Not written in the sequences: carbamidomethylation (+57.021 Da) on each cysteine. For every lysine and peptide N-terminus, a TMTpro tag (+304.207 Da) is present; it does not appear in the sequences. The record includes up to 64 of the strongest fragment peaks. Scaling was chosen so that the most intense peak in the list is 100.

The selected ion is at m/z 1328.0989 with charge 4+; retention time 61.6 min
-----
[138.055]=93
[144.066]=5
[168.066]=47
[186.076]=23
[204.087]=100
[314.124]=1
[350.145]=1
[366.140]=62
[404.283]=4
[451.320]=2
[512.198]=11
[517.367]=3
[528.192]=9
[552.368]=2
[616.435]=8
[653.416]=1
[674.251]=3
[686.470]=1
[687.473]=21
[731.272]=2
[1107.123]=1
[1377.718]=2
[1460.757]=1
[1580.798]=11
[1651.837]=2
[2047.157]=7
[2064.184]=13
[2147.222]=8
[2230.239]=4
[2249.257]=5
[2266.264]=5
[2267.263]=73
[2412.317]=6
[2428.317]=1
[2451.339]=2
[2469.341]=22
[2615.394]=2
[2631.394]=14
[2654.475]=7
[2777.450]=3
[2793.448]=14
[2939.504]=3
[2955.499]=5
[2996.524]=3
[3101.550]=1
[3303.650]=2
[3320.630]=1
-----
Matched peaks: HexNAc 204.087, HexNAc fragment 138.055, Y1 2267.263, HexHexNAc 366.140, HexNAc-2H2O 168.066, HexNAc-H2O 186.076, b4 687.473, Y0 2064.184, HexHexNAcFuc 512.198, Hex2HexNAc 528.192, b3 616.435, HexNAc fragment 144.066, b1 404.283, b2 517.367, y10 1377.718, y1 451.320, y2 552.368, y3 653.416
Best hit: VLVAPPSEEANTTK with an N-glycan of about 3244 Da, composition not settled, taking the precursor as the M+1 isotope peak
Certainty: good
Observed mass: 5308.366 Da

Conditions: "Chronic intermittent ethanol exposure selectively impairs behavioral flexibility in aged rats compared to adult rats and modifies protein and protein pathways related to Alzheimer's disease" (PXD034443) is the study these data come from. Material from Rattus norvegicus was analysed. The protein sample was treated with trypsin for digestion. Analysis was carried out on Q Exactive HF.